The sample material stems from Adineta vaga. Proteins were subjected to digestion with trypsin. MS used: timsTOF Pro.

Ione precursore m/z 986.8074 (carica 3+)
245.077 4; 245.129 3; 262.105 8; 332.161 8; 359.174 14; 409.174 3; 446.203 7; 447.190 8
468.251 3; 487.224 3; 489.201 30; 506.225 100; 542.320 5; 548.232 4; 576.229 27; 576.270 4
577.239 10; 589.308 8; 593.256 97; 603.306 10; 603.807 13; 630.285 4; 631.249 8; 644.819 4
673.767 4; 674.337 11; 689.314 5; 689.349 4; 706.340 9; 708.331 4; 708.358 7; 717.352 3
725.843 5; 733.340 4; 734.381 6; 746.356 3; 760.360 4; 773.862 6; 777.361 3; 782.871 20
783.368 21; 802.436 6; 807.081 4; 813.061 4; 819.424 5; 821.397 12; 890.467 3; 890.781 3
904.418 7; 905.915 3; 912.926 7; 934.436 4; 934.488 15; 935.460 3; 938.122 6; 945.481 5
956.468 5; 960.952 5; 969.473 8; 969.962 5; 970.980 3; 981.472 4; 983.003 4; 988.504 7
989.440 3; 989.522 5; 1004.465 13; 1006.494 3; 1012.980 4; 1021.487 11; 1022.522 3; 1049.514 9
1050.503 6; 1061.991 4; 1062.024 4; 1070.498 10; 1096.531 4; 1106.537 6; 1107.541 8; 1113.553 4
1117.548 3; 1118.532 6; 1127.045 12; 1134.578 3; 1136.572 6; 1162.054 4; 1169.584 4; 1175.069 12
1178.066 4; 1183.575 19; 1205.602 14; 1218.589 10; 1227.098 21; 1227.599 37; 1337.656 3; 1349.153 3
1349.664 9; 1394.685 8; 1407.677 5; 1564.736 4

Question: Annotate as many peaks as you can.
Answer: 245.077 (y2-NH3), 245.129 (int PF), 262.105 (y2), 332.161 (int SPF), 359.174 (int PFN), 409.174 (y3), 446.203 (int SPFN), 489.201 (y4-NH3), 506.225 (y4), 576.229 (y5-NH3), 576.270 (int PYLSD), 593.256 (y5), 603.306 (b11^2), 603.807 (b11^2 isotope), 674.337 (b6), 689.314 (y6-NH3), 689.349 (int PYLSDI), 706.340 (y6), 725.843 (b13^2), 773.862 (b14-H2O^2), 782.871 (b14^2), 783.368 (b14^2 isotope), 819.424 (y7), 821.397 (b7), 904.418 (b16-NH3^2), 912.926 (b16^2), 934.488 (b8), 960.952 (b17-NH3^2), 969.473 (b17^2), 1004.465 (y9-NH3), 1012.980 (b18^2), 1021.487 (y9), 1049.514 (b9), 1061.991 (b19-NH3^2), 1070.498 (b19^2), 1106.537 (b10), 1117.548 (y10-NH3), 1118.532 (b20-NH3^2), 1127.045 (b20^2), 1134.578 (y10), 1175.069 (b21-NH3^2), 1183.575 (b21^2), 1205.602 (b11), 1218.589 (b22-NH3^2), 1227.098 (b22^2), 1227.599 (b22^2 isotope), 1349.153 (b24^2), 1349.664 (b24^2 isotope), 1394.685 (y12), 1564.736 (b14)

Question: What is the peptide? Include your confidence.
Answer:
- SLTKDEFIDGVMNNPYLSDIISPFNE (confidence 99%)

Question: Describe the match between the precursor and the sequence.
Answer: Computed m/z 986.8074, giving 0.0 ppm error.

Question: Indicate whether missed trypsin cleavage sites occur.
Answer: Yes: after K4 (1 in all).